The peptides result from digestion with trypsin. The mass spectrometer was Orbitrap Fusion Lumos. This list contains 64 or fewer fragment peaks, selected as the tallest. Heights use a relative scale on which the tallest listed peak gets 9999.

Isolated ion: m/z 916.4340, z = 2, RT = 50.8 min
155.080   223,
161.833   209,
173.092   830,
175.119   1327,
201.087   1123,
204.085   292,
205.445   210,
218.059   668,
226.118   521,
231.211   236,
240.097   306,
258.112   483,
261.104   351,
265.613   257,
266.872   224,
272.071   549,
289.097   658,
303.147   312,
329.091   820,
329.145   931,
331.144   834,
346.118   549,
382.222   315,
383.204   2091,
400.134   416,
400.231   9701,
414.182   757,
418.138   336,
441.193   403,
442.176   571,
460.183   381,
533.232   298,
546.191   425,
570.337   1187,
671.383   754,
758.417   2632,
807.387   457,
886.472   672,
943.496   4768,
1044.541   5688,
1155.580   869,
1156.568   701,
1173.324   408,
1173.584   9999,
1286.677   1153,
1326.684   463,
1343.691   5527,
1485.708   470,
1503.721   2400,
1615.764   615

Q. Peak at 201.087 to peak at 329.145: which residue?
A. A difference of 128.058 is observed; it matches glutamine (Q), residue mass 128.059.

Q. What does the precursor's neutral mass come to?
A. Evaluating 2 × (m/z − 1.00728) gives 1830.853 Da.

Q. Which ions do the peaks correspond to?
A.
* 175.119 = y1
* 400.231 = y3
* 570.337 = y5
* 671.383 = y6
* 758.417 = y7
* 886.472 = y8
* 943.496 = y9
* 1044.541 = y10
* 1173.584 = y11
* 1286.677 = y12
* 1343.691 = y13
* 1503.721 = y14
* 201.087 = b2
* 329.145 = b3
* 546.191 = b5
* 382.222 = y3-18
* 383.204 = y3-17
* 1155.580 = y11-18
* 1156.568 = y11-17
* 1485.708 = y14-18
* 807.387 = y15-18^2+
* 173.092 = a2
* 218.059 = int C[Carbamidomethyl]G
* 226.118 = int PQ
* 261.104 = int QC[Carbamidomethyl]-28
* 289.097 = int QC[Carbamidomethyl]
* 331.144 = int C[Carbamidomethyl]GI
* 346.118 = int QC[Carbamidomethyl]G
* 418.138 = int EQC[Carbamidomethyl]
* 460.183 = int C[Carbamidomethyl]GIE

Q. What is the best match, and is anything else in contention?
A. AEQC[Carbamidomethyl]GIETGQSTGIPQR, 99%

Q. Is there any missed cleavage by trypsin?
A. Zero missed sites.

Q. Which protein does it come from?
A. Uncharacterized protein (g.37845, A0A1B6EKL5, Cuerna arida), residues 157 to 173.